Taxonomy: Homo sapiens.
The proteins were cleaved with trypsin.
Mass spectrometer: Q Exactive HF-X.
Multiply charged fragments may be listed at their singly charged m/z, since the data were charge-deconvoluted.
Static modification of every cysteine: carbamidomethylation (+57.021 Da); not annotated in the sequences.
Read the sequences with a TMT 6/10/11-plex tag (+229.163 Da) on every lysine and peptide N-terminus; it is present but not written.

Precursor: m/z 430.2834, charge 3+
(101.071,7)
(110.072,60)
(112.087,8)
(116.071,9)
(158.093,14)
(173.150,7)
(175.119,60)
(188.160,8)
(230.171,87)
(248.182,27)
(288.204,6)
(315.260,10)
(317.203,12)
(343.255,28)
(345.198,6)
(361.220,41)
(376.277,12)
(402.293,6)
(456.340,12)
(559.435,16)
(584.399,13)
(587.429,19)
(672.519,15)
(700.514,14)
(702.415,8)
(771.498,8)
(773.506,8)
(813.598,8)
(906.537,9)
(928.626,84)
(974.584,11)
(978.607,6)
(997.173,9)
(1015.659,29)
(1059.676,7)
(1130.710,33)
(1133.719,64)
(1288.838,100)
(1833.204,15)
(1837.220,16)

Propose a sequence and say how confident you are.
KIIDSVR - 0.99

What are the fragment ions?
1288.838 = prec | 230.171 = whole tag | 928.626 = b4 | 175.119 = y1 | 361.220 = y3 | 1015.659 = b5 | 587.429 = b1 | 559.435 = a1 | 672.519 = a2 | 158.093 = y1-NH3 | 700.514 = b2 | 813.598 = b3 | 702.415 = y6 | 112.087 = imm. R-NH3